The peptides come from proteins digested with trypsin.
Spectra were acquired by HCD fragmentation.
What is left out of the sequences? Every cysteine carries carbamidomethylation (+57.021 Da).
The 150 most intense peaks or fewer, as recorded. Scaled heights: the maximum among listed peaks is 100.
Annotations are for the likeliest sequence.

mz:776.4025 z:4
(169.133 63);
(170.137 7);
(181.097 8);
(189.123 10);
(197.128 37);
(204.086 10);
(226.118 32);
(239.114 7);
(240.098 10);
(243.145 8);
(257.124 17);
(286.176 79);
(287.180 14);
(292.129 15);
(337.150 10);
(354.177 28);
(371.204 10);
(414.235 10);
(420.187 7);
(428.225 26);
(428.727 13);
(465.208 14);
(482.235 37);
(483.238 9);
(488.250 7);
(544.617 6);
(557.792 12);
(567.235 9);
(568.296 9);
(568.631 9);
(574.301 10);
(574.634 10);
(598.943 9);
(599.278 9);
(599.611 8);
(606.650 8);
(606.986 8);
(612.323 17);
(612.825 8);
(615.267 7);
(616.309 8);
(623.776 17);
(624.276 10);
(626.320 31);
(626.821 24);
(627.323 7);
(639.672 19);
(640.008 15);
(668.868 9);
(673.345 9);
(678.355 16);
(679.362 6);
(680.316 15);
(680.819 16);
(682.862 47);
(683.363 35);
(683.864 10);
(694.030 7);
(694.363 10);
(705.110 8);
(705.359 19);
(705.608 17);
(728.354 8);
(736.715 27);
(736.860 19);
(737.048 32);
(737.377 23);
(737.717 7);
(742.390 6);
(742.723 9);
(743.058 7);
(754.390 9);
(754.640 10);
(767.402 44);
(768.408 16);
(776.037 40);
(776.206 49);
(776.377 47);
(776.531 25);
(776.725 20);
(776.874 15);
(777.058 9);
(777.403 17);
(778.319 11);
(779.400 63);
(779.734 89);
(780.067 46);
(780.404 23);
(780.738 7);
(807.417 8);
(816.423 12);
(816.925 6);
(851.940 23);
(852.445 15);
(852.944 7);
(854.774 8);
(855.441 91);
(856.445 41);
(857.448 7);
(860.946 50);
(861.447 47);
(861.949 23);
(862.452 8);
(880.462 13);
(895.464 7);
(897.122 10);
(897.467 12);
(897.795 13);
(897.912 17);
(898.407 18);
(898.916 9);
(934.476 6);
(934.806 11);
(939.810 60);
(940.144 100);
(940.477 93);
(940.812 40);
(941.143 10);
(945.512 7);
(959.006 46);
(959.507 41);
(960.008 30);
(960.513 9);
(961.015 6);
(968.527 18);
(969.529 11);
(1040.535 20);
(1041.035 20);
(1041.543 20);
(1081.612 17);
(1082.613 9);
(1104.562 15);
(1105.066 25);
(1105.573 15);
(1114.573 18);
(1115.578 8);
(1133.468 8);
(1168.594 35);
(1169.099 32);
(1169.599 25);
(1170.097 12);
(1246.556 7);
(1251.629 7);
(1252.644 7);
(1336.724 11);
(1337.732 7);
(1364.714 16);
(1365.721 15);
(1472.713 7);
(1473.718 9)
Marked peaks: 189.123 = y2; 286.176 = y3; 414.235 = y4; 767.402 = y7; 895.464 = y8; 737.377 = y26++++; 880.462 = b7; 1114.573 = b9; 557.792 = b9++; 1251.629 = b10; 626.320 = b10++; 1364.714 = b11; 682.862 = b11++; 860.946 = b15++; 574.301 = b15+++; 606.650 = b16+++; 959.006 = b17++; 639.672 = b17+++; 1040.535 = b18++; 694.030 = b18+++; 1104.562 = b19++; 736.715 = b19+++; 1168.594 = b20++; 779.400 = b20+++; 897.122 = b23+++; 939.810 = b24+++; 816.423 = b14-H2O++; 851.940 = b15-H2O++; 1336.724 = a11; 169.133 = int. PV-CO; 197.128 = int. PV; 226.118 = int. QP; 257.124 = int. QQ; 292.129 = int. YQ; 354.177 = int. QQP; 420.187 = int. YQQ; 482.235 = int. QQQP; 488.250 = int. PVYQ; 616.309 = int. PVYQQ; 678.355 = int. PQQQPV; 683.363 = int. PHHIPT; 170.137 = int. PV-CO iso1; 287.180 = y3 iso1; 483.238 = int. QQQP iso1; 574.634 = b15+++ iso1; 606.986 = b16+++ iso1; 626.821 = b10++ iso1; 627.323 = b10++ iso2; 640.008 = b17+++ iso1; 679.362 = int. PQQQPV iso1; 694.363 = b18+++ iso1; 737.048 = b19+++ iso1; 768.408 = y7 iso1; 779.734 = b20+++ iso1; 780.067 = b20+++ iso2; 780.404 = b20+++ iso3; 816.925 = b14-H2O++ iso1; 852.445 = b15-H2O++ iso1; 852.944 = b15-H2O++ iso2; 861.447 = b15++ iso1; 861.949 = b15++ iso2; 862.452 = b15++ iso3; 940.144 = b24+++ iso1; 940.477 = b24+++ iso2; 940.812 = b24+++ iso3; 959.507 = b17++ iso1; 960.008 = b17++ iso2; 960.513 = b17++ iso3; 1041.035 = b18++ iso1; 1041.543 = b18++ iso2; 1105.066 = b19++ iso1; 1105.573 = b19++ iso2; 1115.578 = b9 iso1; 1169.099 = b20++ iso1; 1169.599 = b20++ iso2; 1170.097 = b20++ iso3; 1337.732 = a11 iso1; 1365.721 = b11 iso1
Proposed sequence: RPLEQQQPHHIPTSAPVYQQPQQQPVA
How sure: 0.99
Formula: C137H212N42O41
Monoisotopic mass: 3101.5795 Da
Precursor mass error: +0.4 ppm
Matched intensity: 66%
Cleavages seen: 14 of 26
Neutral mass: 3101.581 Da
Specificity: one end was not made by the enzyme